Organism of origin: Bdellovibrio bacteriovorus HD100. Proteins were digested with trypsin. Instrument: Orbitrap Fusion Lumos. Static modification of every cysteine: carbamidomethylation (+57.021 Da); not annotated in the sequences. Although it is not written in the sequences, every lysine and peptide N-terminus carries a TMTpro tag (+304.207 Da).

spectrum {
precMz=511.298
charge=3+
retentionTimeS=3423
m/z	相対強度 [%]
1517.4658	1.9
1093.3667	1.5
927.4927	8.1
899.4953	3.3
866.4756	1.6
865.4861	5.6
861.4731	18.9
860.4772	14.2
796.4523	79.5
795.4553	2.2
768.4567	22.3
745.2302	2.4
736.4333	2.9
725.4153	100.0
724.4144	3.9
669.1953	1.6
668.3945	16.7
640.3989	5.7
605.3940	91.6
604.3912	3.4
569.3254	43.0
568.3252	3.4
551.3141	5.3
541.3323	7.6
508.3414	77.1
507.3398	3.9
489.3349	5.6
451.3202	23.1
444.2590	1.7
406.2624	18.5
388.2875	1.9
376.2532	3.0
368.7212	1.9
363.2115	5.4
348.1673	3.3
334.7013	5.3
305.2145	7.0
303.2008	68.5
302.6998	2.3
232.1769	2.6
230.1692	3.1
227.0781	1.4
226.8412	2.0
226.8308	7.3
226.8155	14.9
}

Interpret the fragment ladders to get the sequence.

Neutral precursor mass: 1530.872 Da, from m/z 511.298 at charge 3+.

Starting from water plus a proton (19.018), the y series reads from the C-terminus:
y1 451.3202: +432.3024 = K(+304.21)
y2 508.3414: +57.0212 = G
y3 605.3940: +97.0526 = P
y4 736.4333: +131.0393 = M
From the last y ion to the whole peptide (MH+): 795.45 = an unread stretch

In the b series, reading runs from the N-terminus and begins at a proton (1.007):
b1 406.2624: +405.2551 = T with the terminal +304.21
b2 569.3254: +163.0630 = Y
b3 668.3945: +99.0691 = V
b4 725.4153: +57.0208 = G
b5 796.4523: +71.0370 = A
b6 927.4927: +131.0404 = M
Difference between MH+ less water and the last b ion: 586.38 = an unread stretch

Result: TYVGAMPGK, 1530.873 Da (calculated).

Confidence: very strong
Fragment matches:
- y3^2, 303.2008
- cleaved tag, 305.2145
- y4^2, 368.7212
- b1, 406.2624
- y1, 451.3202
- y2, 508.3414
- a2, 541.3323
- b2-H2O, 551.3141
- b2, 569.3254
- y3, 605.3940
- a3, 640.3989
- b3, 668.3945
- b4, 725.4153
- y4, 736.4333
- a5, 768.4567
- b5, 796.4523
- a6, 899.4953
- b6, 927.4927